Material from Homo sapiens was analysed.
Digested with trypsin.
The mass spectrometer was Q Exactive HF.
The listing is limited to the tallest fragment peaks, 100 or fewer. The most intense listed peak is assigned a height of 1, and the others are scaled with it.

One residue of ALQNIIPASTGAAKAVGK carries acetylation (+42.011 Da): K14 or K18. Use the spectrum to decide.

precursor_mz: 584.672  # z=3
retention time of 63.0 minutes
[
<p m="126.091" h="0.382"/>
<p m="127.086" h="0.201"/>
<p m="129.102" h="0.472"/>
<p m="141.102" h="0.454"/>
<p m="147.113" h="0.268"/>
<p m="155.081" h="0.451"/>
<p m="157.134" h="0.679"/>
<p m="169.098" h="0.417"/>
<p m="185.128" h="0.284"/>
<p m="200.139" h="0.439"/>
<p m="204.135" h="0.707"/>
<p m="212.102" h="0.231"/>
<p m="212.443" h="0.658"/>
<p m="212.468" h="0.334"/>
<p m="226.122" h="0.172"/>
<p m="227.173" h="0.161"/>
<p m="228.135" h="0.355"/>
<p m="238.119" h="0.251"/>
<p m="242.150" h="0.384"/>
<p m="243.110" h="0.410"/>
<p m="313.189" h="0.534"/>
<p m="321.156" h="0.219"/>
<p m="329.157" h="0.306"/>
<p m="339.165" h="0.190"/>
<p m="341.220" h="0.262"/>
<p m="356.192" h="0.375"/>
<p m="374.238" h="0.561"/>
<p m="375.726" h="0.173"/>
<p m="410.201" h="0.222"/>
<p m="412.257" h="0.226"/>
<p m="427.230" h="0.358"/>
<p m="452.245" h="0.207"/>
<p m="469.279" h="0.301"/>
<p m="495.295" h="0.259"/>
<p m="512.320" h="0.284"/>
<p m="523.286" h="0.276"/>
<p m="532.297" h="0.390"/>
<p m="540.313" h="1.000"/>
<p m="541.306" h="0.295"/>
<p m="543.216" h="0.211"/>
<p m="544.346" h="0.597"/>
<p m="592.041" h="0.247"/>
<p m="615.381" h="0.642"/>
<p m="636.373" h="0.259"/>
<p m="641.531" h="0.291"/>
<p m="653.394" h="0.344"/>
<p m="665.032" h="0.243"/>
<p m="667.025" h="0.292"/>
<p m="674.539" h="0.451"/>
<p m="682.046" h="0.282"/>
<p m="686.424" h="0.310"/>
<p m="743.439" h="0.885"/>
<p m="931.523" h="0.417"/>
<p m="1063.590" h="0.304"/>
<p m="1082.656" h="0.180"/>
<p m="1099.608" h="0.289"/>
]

So it is K14: ALQNIIPASTGAAK(+42.01)AVGK. Ion evidence (y1 at 147.113, y2 at 204.135 and y4 at 374.238) fits K14, not K18.

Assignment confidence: high, 99%
Interpreted peaks:
126.091  K(ac)-17 immonium
129.102  y1-18
141.102  int PA-28
147.113  y1
157.134  a2
169.098  int PA
185.128  b2
200.139  int NI-28
204.135  y2
227.173  int II
228.135  int NI
242.150  int LQ
243.110  int QN
313.189  b3
341.220  int NII
356.192  int LQN
374.238  y4
410.201  b4-17
412.257  int AK(+42.01)AV
427.230  b4
469.279  int LQNI
512.320  a5
523.286  b5-17
540.313  b5
541.306  y12-18^2
544.346  y5
615.381  y6
636.373  b6-17
653.394  b6
686.424  y7
743.439  y8
931.523  y10
1099.608  y12